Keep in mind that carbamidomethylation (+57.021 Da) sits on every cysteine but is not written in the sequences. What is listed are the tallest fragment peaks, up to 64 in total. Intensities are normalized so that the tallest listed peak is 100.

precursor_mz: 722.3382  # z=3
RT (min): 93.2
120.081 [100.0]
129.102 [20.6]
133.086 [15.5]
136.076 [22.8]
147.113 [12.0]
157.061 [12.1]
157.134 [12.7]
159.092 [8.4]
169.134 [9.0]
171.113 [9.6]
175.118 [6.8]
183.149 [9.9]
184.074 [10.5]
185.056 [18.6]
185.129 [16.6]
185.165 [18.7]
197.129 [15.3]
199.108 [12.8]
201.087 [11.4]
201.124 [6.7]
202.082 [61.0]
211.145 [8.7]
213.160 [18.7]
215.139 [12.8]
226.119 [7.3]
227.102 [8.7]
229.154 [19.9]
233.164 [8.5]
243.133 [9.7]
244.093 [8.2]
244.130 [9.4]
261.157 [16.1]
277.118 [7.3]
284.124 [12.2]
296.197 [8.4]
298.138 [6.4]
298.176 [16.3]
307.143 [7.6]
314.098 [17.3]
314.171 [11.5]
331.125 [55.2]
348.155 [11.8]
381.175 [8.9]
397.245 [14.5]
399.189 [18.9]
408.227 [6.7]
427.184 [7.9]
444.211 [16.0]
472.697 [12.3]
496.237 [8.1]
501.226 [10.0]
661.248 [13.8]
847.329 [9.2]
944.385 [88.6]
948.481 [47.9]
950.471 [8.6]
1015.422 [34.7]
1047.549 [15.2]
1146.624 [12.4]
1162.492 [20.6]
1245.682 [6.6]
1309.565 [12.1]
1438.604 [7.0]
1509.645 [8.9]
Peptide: SNEIVLAEFFAPWCGHCK [99%]
PTMs: only the fixed ones
Bond coverage: 14 of 17
Protein match: Protein disulfide-isomerase (PDI1, A0ABP0CY69)
Peak assignments: 147.113 is y1 | 307.143 is y2 | 501.226 is y4 | 661.248 is y5 | 847.329 is y6 | 944.385 is y7 | 472.697 is y7++ | 1015.422 is y8 | 1162.492 is y9 | 1309.565 is y10 | 1438.604 is y11 | 1509.645 is y12 | 202.082 is b2 | 331.125 is b3 | 444.211 is b4 | 129.102 is y1-H2O | 184.074 is b2-H2O | 185.056 is b2-NH3 | 314.098 is b3-NH3 | 427.184 is b4-NH3 | 157.134 is int(LA-CO) | 185.129 is int(LA) | 185.165 is int(IV-CO) | 201.087 is int(AE) | 213.160 is int(IV) | 215.139 is int(EI-CO) | 243.133 is int(EI) | 244.093 is int(NE) | 277.118 is int(EF) | 314.171 is int(LAE) | 348.155 is int(AEF) | 120.081 is F immonium | 159.092 is W immonium

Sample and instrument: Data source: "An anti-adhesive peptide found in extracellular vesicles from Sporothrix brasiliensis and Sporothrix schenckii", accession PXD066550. The origin of the sample is Sporothrix sp. Digestion enzyme: trypsin. How were the spectra acquired? On Orbitrap Exploris 480, using HCD.